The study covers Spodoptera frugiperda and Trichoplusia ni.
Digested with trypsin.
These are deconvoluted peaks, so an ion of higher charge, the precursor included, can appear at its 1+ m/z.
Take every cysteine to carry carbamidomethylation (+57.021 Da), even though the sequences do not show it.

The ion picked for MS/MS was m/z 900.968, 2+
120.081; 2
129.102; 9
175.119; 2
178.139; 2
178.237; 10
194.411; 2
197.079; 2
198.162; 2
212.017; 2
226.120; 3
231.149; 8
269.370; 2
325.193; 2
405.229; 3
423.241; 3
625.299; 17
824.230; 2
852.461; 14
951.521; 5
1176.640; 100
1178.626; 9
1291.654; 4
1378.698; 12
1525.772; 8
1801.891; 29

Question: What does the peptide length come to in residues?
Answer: 15 residues long.

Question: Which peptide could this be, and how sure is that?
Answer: KFFSDPQVSSLYVQR (confidence 0.99)

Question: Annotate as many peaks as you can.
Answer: immonium F (120.081), y1 (175.119), internal PQ (226.120), b3-H2O (405.229), b3 (423.241), b5 (625.299), y7 (852.461), y8 (951.521), y10 (1176.640), y11 (1291.654), y12 (1378.698), y13 (1525.772)

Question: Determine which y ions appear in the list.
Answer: y1, y7, y8, y10, y11, y12 and y13.

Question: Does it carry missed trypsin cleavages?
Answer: Missed sites: 1, after K1.